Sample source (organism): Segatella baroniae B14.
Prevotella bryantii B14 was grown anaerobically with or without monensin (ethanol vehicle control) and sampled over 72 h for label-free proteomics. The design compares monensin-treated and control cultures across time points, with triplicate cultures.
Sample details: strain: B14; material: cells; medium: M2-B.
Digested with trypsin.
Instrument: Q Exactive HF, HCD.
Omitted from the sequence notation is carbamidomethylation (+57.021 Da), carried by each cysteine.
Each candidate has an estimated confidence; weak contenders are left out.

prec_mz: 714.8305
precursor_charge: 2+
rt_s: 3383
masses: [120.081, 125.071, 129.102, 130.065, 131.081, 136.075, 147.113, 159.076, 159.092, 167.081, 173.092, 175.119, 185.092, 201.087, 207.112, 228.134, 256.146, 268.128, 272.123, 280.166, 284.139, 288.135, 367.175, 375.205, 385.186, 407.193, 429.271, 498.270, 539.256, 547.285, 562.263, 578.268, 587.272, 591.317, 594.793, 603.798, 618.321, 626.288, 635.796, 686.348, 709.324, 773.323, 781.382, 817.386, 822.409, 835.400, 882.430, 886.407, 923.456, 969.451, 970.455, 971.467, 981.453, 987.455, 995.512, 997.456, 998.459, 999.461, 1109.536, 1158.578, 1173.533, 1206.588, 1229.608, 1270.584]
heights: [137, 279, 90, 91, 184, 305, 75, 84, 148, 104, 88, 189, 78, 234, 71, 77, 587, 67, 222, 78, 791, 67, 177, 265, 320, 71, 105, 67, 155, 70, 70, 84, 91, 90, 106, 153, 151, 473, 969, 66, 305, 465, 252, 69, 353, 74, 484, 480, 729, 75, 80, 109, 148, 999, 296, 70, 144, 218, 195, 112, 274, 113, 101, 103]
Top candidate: SAPWTLM[+15.9949]SSYNR
Posterior probability: 0.99
Other contenders: none
Mods: oxidation on M7
Formula: C62H93N17O20S
Monoisotopic mass: 1427.6503 Da
Mass error: -2.7 ppm
Intensity explained: 56%
Bond coverage: 8 of 11
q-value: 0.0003
Measured neutral mass: 1427.646 Da
Order taken from the database: S1-A2, S9-N11
Fragment matches: 131.081 = a_2, 136.075 = immonium Y, 159.076 = b_2, 159.092 = immonium W, 175.119 = y_1, 228.134 = a_3, 367.175 = int. PWT-H2O, 385.186 = int. PWT, 498.270 = int. PWTL, 539.256 = y_4, 578.268 = y_9-H2O++, 587.272 = y_9++, 603.798 = y_10-CH4SO++, 626.288 = y_5, 635.796 = y_10++, 709.324 = y_6-CH4SO, 773.323 = y_6, 822.409 = y_7-CH4SO, 886.407 = y_7, 923.456 = y_8-CH4SO, 969.451 = y_8-H2O, 970.455 = y_8-H2O iso1, 987.455 = y_8, 1109.536 = y_9-CH4SO, 1173.533 = y_9, 1206.588 = y_10-CH4SO, 1270.584 = y_10
Probably mixed in: AEAYLTYAEATAR, 2+, precursor 715.35. Ions: 201.087 = b_2, 272.123 = b_3, 547.285 = y_5, 618.321 = y_6, 781.382 = y_7, 882.430 = y_8, 995.512 = y_9, 1158.578 = y_10, 1229.608 = y_11